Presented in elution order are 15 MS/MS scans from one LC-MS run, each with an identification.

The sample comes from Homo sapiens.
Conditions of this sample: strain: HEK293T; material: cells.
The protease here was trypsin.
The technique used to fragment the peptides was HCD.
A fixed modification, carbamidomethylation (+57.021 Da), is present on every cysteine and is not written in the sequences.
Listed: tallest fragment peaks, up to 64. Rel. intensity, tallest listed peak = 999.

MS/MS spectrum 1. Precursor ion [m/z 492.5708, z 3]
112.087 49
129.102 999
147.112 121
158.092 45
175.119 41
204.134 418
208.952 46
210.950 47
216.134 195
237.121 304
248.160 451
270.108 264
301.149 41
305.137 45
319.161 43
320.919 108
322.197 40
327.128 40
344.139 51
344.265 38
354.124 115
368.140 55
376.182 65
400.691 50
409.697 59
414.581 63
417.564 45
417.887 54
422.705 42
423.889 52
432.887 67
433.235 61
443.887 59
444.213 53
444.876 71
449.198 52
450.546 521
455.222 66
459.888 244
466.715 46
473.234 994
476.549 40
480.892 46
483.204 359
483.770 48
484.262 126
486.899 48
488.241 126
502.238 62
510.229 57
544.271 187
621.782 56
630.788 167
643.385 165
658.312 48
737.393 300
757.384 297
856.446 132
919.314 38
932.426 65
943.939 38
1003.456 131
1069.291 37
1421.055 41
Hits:
1. SKEKESENAPGDGK (confidence 99%)
Calculated mass: 1474.6900 Da | Intensity explained: 49% | Bond coverage: 8 of 13 | From protein: E3 ubiquitin-protein ligase RBBP6 (RBBP6, Q7Z6E9) | Protein positions: 916-929
Matched peaks:
129.102 y1-H2O
147.112 y1
204.134 y2
216.134 b2
237.121 y5++
270.108 PGD internal
301.149 y3-H2O
319.161 y3
327.128 PGDG internal
376.182 y4
400.691 b7-H2O++
409.697 b7++
455.222 y5-H2O
466.715 b8++
473.234 y5
486.899 precursor-NH3+++
502.238 b9++
544.271 y6
621.782 y12-H2O++
630.788 y12++
658.312 y7
932.426 b8

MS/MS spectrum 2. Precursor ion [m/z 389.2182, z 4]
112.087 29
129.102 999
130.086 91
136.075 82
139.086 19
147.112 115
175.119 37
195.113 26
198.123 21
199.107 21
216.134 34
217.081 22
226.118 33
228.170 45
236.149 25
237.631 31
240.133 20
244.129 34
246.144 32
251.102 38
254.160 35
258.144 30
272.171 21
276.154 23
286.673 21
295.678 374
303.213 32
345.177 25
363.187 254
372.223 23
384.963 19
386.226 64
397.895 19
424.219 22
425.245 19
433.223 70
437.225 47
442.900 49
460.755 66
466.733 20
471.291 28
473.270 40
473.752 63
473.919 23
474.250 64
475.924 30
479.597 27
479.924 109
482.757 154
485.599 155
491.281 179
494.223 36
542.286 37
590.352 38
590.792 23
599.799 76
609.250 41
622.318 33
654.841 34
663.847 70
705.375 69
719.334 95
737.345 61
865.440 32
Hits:
1. VKKDYSKDVKSEK (confidence 99%)
Calculated mass: 1552.8461 Da | Intensity explained: 79% | Bond coverage: 11 of 12 | From protein: E3 ubiquitin-protein ligase RBBP6 (RBBP6, Q7Z6E9) | Protein positions: 1110-1122
Matched peaks:
129.102 y1-H2O
130.086 y1-NH3
136.075 Imm-Y
147.112 y1
198.123 SK-H2O internal
216.134 SK internal
217.081 SE internal
228.170 b2
236.149 b4++
237.631 y4-NH3++
244.129 KD internal
246.144 y4++
251.102 YS internal
258.144 y2-H2O
276.154 y2
286.673 y5-H2O++
295.678 y5++
345.177 y3-H2O
363.187 y3
372.223 KKD internal
384.963 precursor-NH3++++
397.895 b10+++
425.245 b7++
442.900 y11+++
460.755 y8++
471.291 b4
473.270 y4-H2O
473.752 b8-H2O++
474.250 y4-NH3
482.757 b8++
485.599 y12+++
491.281 y4
494.223 KDYS internal
542.286 y9++
590.352 y5
590.792 y10-H2O++
599.799 y10++
654.841 y11-H2O++
663.847 y11++
705.375 y6

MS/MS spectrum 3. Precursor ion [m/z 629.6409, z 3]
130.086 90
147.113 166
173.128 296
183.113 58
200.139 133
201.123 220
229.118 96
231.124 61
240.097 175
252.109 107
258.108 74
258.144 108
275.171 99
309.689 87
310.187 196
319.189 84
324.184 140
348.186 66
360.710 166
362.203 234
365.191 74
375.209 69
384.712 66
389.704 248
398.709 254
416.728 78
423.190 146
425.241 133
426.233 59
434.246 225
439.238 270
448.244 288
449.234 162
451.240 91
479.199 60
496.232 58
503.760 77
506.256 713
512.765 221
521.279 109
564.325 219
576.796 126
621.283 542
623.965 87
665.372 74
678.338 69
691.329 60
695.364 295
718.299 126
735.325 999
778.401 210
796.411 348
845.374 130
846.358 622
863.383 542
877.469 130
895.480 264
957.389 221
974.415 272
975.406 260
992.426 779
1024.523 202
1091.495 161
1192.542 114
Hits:
1. AKHNLMTVEQNN[Deamidated]GSSQK (confidence 99%)
Calculated mass: 1885.8952 Da | Intensity explained: 86% | Bond coverage: 14 of 16 | From protein: Serine/threonine-protein kinase PRP4 homolog (PRP4K, Q13523) | Protein positions: 609-625
Matched peaks:
130.086 y1-NH3
147.113 y1
173.128 TV-CO internal
183.113 b2-NH3
200.139 b2
201.123 TV internal
229.118 VE internal
240.097 EQ-H2O internal
252.109 HN internal
258.108 EQ internal
258.144 y2-NH3
275.171 y2
319.189 b3-H2O
348.186 b6++
362.203 y3
365.191 HNL internal
389.704 b7-H2O++
398.709 b7++
423.190 y8-H2O++
439.238 b8-H2O++
448.244 b8++
449.234 y4
451.240 b4
496.232 HNLM internal
503.760 b9-H2O++
506.256 y5
512.765 b9++
564.325 b5
576.796 b10++
621.283 y6
623.965 precursor-NH3+++
678.338 b6-NH3
691.329 b12++
695.364 b6
718.299 y7-NH3
735.325 y7
778.401 b7-H2O
796.411 b7
845.374 y8-H2O
846.358 y8-NH3
863.383 y8
877.469 b8-H2O
895.480 b8
974.415 y9-H2O
975.406 y9-NH3
992.426 y9
1024.523 b9
1091.495 y10
1192.542 y11

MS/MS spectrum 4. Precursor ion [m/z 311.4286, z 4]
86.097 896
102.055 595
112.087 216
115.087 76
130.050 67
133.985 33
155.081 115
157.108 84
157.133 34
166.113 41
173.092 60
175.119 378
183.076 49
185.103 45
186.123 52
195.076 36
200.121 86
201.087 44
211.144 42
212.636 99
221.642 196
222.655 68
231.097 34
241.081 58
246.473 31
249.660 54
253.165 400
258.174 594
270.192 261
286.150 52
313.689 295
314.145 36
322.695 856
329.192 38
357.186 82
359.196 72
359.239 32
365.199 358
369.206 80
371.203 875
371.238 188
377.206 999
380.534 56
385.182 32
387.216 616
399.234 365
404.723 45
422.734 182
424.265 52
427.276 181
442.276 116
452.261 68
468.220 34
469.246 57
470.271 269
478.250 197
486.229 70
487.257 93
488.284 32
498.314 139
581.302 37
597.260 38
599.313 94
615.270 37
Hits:
1. LREAEEALRR (confidence 99%)
Calculated mass: 1241.6840 Da | Intensity explained: 76% | Bond coverage: 9 of 9 | From protein: Transcription initiation factor TFIID subunit 5 (TAF5, Q15542) | Protein positions: 109-118
Matched peaks:
86.097 Imm-L/I
102.055 Imm-E
112.087 Imm-R-NH3
157.108 y1-H2O
166.113 y2++
173.092 EA-CO internal
175.119 y1
183.076 EA-H2O internal
200.121 b3++
201.087 EA internal
222.655 y3++
249.660 y4-NH3++
253.165 b2-NH3
258.174 y4++
270.192 b2
286.150 RE internal
313.689 y5-H2O++
322.695 y5++
357.186 REA internal
371.238 a3
377.206 y9+++
387.216 y6++
399.234 b3
422.734 y7++
427.276 y3-NH3
442.276 a4
452.261 b4-H2O
470.271 b4
478.250 y8-H2O++
486.229 REAE internal
487.257 y8++
498.314 y4-NH3
581.302 b5-H2O
599.313 b5

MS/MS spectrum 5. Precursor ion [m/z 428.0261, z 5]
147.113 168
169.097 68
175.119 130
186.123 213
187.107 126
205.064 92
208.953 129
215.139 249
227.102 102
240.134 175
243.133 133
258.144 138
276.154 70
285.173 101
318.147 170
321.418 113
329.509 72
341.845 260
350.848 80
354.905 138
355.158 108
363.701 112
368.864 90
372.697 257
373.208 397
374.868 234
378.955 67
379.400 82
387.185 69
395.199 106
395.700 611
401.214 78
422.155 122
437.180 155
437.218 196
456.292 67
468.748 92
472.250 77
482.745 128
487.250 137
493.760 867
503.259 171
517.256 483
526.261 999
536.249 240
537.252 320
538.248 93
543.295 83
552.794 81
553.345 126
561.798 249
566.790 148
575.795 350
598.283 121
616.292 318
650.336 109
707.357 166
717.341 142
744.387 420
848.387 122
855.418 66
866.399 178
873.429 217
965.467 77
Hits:
1. GKTKDRDYSVLEKENPEK (confidence 99%)
Calculated mass: 2135.0859 Da | Intensity explained: 57% | Bond coverage: 12 of 17 | From protein: E3 ubiquitin-protein ligase RBBP6 (RBBP6, Q7Z6E9) | Protein positions: 1401-1418
Matched peaks:
147.113 y1
169.097 b2-NH3
186.123 b2
187.107 y3++
215.139 LE-CO internal
227.102 PE internal
243.133 LE internal
258.144 y2-H2O
276.154 y2
329.509 y8+++
372.697 y6++
373.208 y3
387.185 EKE internal
401.214 b7++
437.218 y7++
482.745 b8++
487.250 y4
493.760 y8++
517.256 b9-H2O++
526.261 b9++
543.295 y9++
566.790 b10-H2O++
575.795 b10++
598.283 y5-H2O
616.292 y5
717.341 y12-NH3++
744.387 y6
855.418 y7-H2O
873.429 y7

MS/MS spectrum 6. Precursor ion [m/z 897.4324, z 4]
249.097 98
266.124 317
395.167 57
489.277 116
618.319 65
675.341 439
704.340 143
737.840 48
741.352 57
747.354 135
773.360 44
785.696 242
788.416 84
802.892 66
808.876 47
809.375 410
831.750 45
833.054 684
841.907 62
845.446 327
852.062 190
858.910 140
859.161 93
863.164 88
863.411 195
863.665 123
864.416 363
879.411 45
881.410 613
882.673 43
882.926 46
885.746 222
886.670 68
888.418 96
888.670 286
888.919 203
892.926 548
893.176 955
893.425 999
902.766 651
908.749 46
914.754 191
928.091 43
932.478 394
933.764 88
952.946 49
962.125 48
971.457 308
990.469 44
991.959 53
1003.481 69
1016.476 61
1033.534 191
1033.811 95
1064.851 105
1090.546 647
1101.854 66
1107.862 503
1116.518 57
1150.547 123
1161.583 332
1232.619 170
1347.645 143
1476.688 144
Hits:
1. HQEGKVSDEREGTTKGNEKEDAAGTSGLGELNSR (confidence 99%)
Calculated mass: 3585.6891 Da | Intensity explained: 85% | Bond coverage: 18 of 33 | From protein: G patch domain-containing protein 4 (GPATCH4, Q5T3I0) | Protein positions: 247-280
Matched peaks:
249.097 b2-NH3
266.124 b2
395.167 b3
489.277 y4
618.319 y5
675.341 y6
704.340 b19+++
747.354 b20+++
785.696 b21+++
802.892 y16++
809.375 b22+++
833.054 b23+++
841.907 b15++
845.446 y8
852.062 b24+++
858.910 y17-NH3++
863.164 y33++++
863.411 y33++++ 13C
863.665 y33++++ 13C2
881.410 b8
885.746 b25+++
892.926 precursor-H2O++++
893.176 precursor-NH3++++
893.425 precursor-NH3++++ 13C
902.766 y26+++
914.754 b26+++
932.478 y9
933.764 b27+++
952.946 y19++
971.457 b28+++
990.469 b29+++
991.959 b18++
1033.534 y10
1064.851 y31+++
1090.546 y11
1107.862 y32+++
1150.547 y33+++
1161.583 y12
1232.619 y13
1347.645 y14
1476.688 y15

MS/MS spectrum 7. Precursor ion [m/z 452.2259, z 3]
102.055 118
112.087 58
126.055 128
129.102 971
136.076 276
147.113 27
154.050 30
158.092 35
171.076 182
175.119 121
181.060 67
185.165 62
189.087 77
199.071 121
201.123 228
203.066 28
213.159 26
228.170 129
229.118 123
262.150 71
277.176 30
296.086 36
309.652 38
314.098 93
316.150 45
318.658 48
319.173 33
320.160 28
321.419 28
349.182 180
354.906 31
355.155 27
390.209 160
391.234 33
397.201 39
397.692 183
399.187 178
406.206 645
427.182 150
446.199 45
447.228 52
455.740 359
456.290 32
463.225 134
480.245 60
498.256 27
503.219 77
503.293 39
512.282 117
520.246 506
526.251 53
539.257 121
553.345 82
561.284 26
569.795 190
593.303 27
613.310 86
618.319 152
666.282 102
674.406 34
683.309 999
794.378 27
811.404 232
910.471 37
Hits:
1. ESDLVKYGNSSR (confidence 99%)
Calculated mass: 1353.6525 Da | Intensity explained: 69% | Bond coverage: 11 of 11 | From protein: CWF19-like protein 2 (CWF19L2, Q2TBE0) | Protein positions: 304-315
Matched peaks:
102.055 a1
112.087 Imm-R-NH3
136.076 Imm-Y
158.092 y1-NH3
175.119 y1
185.165 LV-CO internal
189.087 a2
199.071 b2-H2O
201.123 DL-CO internal
203.066 SD internal
213.159 LV internal
228.170 VK internal
229.118 DL internal
262.150 y2
314.098 b3-H2O
316.150 SDL internal
349.182 y3
391.234 VKY internal
397.201 y7-H2O++
397.692 y7-NH3++
406.206 y7++
427.182 b4-H2O
446.199 y4-NH3
447.228 y8-NH3++
455.740 y8++
463.225 y4
503.219 y5-NH3
512.282 y9++
520.246 y5
526.251 b5-H2O
561.284 y10-NH3++
569.795 y10++
613.310 y11++
666.282 y6-NH3
683.309 y6
794.378 y7-NH3
811.404 y7
910.471 y8

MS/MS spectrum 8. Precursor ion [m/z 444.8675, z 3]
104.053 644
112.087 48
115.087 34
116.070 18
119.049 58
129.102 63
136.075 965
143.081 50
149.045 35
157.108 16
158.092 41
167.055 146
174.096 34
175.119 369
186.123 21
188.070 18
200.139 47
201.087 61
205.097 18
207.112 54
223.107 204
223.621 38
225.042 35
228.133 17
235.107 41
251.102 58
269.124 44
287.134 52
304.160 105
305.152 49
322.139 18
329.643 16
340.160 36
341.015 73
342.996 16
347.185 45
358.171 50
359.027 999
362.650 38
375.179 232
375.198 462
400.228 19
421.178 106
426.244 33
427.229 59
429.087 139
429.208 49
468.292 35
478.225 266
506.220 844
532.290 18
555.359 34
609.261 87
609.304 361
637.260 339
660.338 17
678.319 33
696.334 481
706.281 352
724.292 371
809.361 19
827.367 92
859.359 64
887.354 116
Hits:
1. RSMMMSYAAER (confidence 99%)
Calculated mass: 1331.5784 Da | Intensity explained: 77% | Bond coverage: 8 of 10 | From protein: Protein SON (SON, P18583) | Protein positions: 997-1007
Matched peaks:
104.053 Imm-M
112.087 Imm-R-NH3
115.087 AA-CO internal
136.075 Imm-Y
143.081 AA internal
157.108 y1-H2O
158.092 y1-NH3
175.119 y1
201.087 AE internal
207.112 YA-CO internal
223.107 SY-CO internal
223.621 y4++
235.107 YA internal
251.102 SY internal
287.134 y2-NH3
304.160 y2
305.152 y5++
322.139 SYA internal
347.185 a3
358.171 y3-NH3
362.650 b6++
375.179 b3
375.198 y3
429.208 y4-NH3
478.225 a4
506.220 b4
609.261 a5
609.304 y5
637.260 b5
678.319 y6-H2O
696.334 y6
706.281 b6-H2O
724.292 b6
809.361 y7-H2O
827.367 y7
859.359 a7
887.354 b7

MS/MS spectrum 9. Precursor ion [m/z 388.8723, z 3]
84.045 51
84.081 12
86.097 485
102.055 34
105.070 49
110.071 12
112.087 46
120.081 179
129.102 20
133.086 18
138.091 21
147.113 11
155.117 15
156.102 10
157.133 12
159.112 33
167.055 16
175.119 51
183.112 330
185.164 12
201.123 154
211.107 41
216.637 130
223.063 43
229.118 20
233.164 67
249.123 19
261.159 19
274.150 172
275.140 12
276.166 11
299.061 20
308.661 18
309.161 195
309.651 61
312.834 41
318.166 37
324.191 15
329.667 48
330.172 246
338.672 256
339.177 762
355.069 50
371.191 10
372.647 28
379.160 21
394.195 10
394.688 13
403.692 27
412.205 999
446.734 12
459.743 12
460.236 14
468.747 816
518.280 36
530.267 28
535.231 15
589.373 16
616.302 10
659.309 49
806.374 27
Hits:
1. EVLFEDRTR (confidence 99%)
Calculated mass: 1163.5935 Da | Intensity explained: 64% | Bond coverage: 8 of 8 | From protein: Lysine-specific demethylase 9 (RSBN1, Q5VWQ0) | Protein positions: 572-580
Matched peaks:
84.045 Imm-E-H2O
86.097 Imm-L/I
102.055 a1
112.087 Imm-R-NH3
120.081 Imm-F
175.119 y1
201.123 a2
211.107 b2-H2O
216.637 y3++
229.118 b2
233.164 LF-CO internal
261.159 LF internal
274.150 y4++
275.140 y6+++
276.166 y2
312.834 y7+++
324.191 b3-H2O
329.667 y5-H2O++
338.672 y5++
403.692 y6-NH3++
412.205 y6++
459.743 y7-H2O++
460.236 y7-NH3++
468.747 y7++
518.280 y8++
530.267 y4-NH3
659.309 y5-NH3
806.374 y6-NH3

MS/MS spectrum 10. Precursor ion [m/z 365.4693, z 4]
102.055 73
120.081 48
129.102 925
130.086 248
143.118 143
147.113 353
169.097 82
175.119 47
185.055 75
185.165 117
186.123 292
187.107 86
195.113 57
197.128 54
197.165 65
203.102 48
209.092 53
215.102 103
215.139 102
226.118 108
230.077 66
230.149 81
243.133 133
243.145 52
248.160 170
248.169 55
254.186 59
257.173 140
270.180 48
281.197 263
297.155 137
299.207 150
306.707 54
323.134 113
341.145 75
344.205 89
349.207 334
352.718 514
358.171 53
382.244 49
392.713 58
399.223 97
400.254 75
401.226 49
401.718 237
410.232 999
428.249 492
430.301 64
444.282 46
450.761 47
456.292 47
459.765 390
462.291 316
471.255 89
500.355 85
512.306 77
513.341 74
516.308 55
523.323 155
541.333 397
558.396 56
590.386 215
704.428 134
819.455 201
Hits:
1. GKLELVDNKITTK (confidence 99%)
Calculated mass: 1457.8453 Da | Intensity explained: 81% | Bond coverage: 11 of 12 | From protein: Serine/threonine-protein kinase PRP4 homolog (PRP4K, Q13523) | Protein positions: 169-181
Matched peaks:
102.055 Imm-E
129.102 y1-H2O
130.086 y1-NH3
147.113 y1
169.097 b2-NH3
186.123 b2
187.107 VD-CO internal
197.128 IT-H2O internal
203.102 TT internal
215.102 VD internal
215.139 IT internal
230.077 DN internal
230.149 y2-H2O
243.133 LE internal
243.145 NK internal
248.160 y2
281.197 b3-H2O
299.207 b3
344.205 y6-NH3++
349.207 y3
352.718 y6++
358.171 DNK internal
400.254 a4
401.226 y7-H2O++
401.718 y7-NH3++
410.232 y7++
428.249 b4
444.282 y4-H2O
450.761 y8-H2O++
459.765 y8++
462.291 y4
471.255 DNKI internal
513.341 a5
516.308 y9++
523.323 b5-H2O
541.333 b5
590.386 y5
704.428 y6
819.455 y7

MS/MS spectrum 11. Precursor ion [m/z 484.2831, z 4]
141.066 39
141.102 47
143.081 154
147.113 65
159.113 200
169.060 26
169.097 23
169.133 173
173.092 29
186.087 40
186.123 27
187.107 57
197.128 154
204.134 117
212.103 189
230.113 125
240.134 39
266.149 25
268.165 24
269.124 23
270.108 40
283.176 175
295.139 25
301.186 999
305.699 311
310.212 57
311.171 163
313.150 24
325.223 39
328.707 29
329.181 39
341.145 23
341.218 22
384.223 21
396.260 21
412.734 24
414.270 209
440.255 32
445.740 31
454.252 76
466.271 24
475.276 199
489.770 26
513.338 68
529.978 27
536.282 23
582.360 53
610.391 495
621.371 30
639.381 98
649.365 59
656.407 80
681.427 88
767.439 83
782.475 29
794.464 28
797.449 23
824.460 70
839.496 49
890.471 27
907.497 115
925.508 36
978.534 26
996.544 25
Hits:
1. AASVPVKGSLGQGTAPVLPGK (confidence 99%)
Calculated mass: 1933.0997 Da | Intensity explained: 75% | Bond coverage: 13 of 20 | From protein: Treacle protein (TCOF1, Q13428) | Protein positions: 726-746
Matched peaks:
141.102 AP-CO internal
143.081 b2
147.113 y1
169.097 AP internal
169.133 VP-CO internal
173.092 TA internal
186.087 GQ internal
186.123 y2-H2O
187.107 y2-NH3
197.128 VP internal
204.134 y2
212.103 b3-H2O
230.113 b3
268.165 APV internal
283.176 y3-H2O
301.186 y3
305.699 y6++
310.212 PVL internal
311.171 b4-H2O
325.223 PVK internal
329.181 b4
341.218 y7++
396.260 y4-H2O
414.270 y4
475.276 b11-H2O++
513.338 y5
582.360 PVKGSL internal
610.391 y6
681.427 y7
782.475 y8
794.464 y17-H2O++
797.449 b9
839.496 y9

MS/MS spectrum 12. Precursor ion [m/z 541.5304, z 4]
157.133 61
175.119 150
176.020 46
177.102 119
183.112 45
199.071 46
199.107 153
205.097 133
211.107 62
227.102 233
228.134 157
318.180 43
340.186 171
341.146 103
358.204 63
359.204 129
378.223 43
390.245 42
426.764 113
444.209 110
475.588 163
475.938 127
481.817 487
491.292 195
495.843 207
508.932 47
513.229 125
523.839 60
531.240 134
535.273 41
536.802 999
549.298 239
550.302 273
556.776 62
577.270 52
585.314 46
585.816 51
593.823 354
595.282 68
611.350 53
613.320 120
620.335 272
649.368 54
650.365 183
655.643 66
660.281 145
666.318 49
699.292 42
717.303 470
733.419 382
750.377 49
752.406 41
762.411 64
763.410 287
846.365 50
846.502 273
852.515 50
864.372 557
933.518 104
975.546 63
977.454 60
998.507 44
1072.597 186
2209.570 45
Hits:
1. KGEESEGFLNPELLETSRK (confidence 99%)
Calculated mass: 2162.0855 Da | Intensity explained: 63% | Bond coverage: 13 of 18 | From protein: E3 ubiquitin-protein ligase RBBP6 (RBBP6, Q7Z6E9) | Protein positions: 941-959
Matched peaks:
177.102 GF-CO internal
199.107 PE-CO internal
205.097 GF internal
227.102 PE internal
228.134 LN internal
318.180 GFL internal
340.186 PEL internal
341.146 NPE internal
358.204 y9+++
390.245 y3
444.209 b4
491.292 y4
513.229 b5-H2O
531.240 b5
536.802 y9++
585.314 y10-NH3++
585.816 y10-NH3++ 13C
593.823 y10++
620.335 y5
650.365 y11++
660.281 b6
699.292 b7-H2O
717.303 b7
733.419 y6
752.406 y13++
846.365 b8-H2O
846.502 y7
864.372 b8
975.546 y8
977.454 b9
1072.597 y9

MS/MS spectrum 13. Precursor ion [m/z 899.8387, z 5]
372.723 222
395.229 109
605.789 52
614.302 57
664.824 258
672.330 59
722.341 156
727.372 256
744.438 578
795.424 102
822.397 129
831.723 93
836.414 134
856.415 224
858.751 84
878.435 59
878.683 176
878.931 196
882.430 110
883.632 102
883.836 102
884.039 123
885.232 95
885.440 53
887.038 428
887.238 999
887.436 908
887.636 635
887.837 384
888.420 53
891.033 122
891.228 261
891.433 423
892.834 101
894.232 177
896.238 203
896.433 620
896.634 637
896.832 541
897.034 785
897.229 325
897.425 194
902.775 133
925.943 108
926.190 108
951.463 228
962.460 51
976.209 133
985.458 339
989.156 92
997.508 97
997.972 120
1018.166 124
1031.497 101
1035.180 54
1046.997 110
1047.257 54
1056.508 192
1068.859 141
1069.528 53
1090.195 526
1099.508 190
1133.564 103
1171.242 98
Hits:
1. SREPTGVEENKTDSLFVLPSRDDATPVRDEPM[Oxidation]DAESITFK (confidence 90%)
Calculated mass: 4494.1497 Da | Intensity explained: 62% | Bond coverage: 13 of 39 | From protein: E3 ubiquitin-protein ligase RBBP6 (RBBP6, Q7Z6E9) | Protein positions: 960-999
Matched peaks:
395.229 y3
605.789 b11-NH3++
614.302 b11++
664.824 b12++
722.341 b13++
727.372 b7
795.424 y7
822.397 b15++
831.723 y22+++
856.415 b8
882.430 y39^5
887.038 precursor-CH4SO^5
887.238 precursor-CH4SO^5 13C
887.436 precursor-CH4SO^5 13C2
887.636 precursor-CH4SO^5 13C3
896.238 precursor-H2O^5
896.433 precursor-NH3^5
896.634 precursor-NH3^5 13C
896.832 precursor-NH3^5 13C2
897.034 precursor-NH3^5 13C3
951.463 y25+++
985.458 b9
989.156 y26+++
1018.166 y27+++
1056.508 y28+++
1090.195 y29+++
1099.508 b10

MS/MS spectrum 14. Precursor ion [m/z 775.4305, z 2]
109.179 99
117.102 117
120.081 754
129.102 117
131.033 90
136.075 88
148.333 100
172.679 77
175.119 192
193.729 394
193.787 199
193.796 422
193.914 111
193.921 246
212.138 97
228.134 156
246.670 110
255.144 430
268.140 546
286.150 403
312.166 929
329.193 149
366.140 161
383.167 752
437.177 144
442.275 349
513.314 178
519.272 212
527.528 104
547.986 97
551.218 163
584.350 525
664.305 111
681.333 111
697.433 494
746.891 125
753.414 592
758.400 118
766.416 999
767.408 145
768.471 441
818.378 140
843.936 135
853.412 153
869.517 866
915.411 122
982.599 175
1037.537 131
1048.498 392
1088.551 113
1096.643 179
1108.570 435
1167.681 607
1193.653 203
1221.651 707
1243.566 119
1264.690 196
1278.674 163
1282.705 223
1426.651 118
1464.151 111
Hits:
1. [Gln->pyro-Glu]-QRDANLTALAAIGPR (confidence 99%)
Calculated mass: 1548.8372 Da | Intensity explained: 65% | Bond coverage: 13 of 14 | From protein: Transcription initiation factor TFIID subunit 4 (TAF4, O00268) | Protein positions: 1001-1015
Matched peaks:
175.119 y1
228.134 NL internal
255.144 y2-NH3
268.140 b2
312.166 y3-NH3
329.193 y3
366.140 b3-NH3
383.167 b3
437.177 b4-NH3
442.275 y4
513.314 y5
519.272 b10++
551.218 b5-NH3
584.350 y6
664.305 b6-NH3
681.333 b6
697.433 y7
766.416 precursor-H2O++
768.471 y8
853.412 b8
869.517 y9
982.599 y10
1037.537 b10
1096.643 y11
1108.570 b11
1167.681 y12
1193.653 a12
1221.651 b12
1264.690 y13-H2O
1278.674 b13
1282.705 y13

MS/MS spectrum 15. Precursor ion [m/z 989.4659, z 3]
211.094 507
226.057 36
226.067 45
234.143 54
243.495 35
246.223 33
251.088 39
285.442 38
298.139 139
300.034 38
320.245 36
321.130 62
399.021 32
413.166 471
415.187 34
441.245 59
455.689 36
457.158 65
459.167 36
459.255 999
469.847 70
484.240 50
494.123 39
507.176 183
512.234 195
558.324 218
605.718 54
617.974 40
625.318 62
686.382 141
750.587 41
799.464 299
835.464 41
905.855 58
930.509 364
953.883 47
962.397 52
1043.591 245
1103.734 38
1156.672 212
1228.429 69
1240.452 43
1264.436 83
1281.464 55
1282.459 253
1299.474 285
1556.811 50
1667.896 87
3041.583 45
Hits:
1. TM[Oxidation]EEYNNDNTAPAEDVIIMIQVPQSK (confidence 90%)
Calculated mass: 2965.3685 Da | Intensity explained: 71% | Bond coverage: 11 of 25 | From protein: E3 ubiquitin-protein ligase RBBP6 (RBBP6, Q7Z6E9) | Protein positions: 1295-1320
Matched peaks:
234.143 y2
298.139 PAE internal
413.166 PAED internal
441.245 y4-H2O
459.255 y4
507.176 b4
512.234 PAEDV internal
558.324 y5
625.318 PAEDVI internal
686.382 y6
799.464 y7
930.509 y8
1043.591 y9
1156.672 y10
1228.429 b10
1281.464 b11-H2O
1282.459 b11-NH3
1299.474 b11
1667.896 y15